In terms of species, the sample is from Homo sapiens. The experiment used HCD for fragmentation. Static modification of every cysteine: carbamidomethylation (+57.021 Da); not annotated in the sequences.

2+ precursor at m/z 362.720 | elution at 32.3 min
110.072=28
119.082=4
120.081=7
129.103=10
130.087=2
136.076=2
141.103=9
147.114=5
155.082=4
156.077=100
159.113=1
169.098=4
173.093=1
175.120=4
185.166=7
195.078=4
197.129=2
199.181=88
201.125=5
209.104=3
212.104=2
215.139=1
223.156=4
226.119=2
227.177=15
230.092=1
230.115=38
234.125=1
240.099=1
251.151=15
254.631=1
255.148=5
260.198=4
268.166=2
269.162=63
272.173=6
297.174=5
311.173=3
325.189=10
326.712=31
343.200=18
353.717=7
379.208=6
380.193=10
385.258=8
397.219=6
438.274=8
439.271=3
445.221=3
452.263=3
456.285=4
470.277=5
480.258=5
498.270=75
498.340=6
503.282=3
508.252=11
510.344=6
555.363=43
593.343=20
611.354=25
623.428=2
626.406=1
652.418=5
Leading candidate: LLTQLH 80% or ILTQLH 10%
These differ only by I and L, which have the same mass.
Neutral mass: 723.425 Da
What each peak is (top candidate): 156.077: y1, 269.162: y2, 397.219: y3, 498.270: y4, 611.354: y5, 227.177: b2, 456.285: b4, 251.151: y2-H2O, 379.208: y3-H2O, 380.193: y3-NH3, 480.258: y4-H2O, 593.343: y5-H2O, 297.174: y5-H2O++, 438.274: b4-H2O, 199.181: a2, 353.717: precursor-H2O++, 197.129: int. LT-H2O, 212.104: int. TQ-H2O, 215.139: int. LT, 230.115: int. TQ, 325.189: int. LTQ-H2O, 343.200: int. LTQ, 110.072: immonium H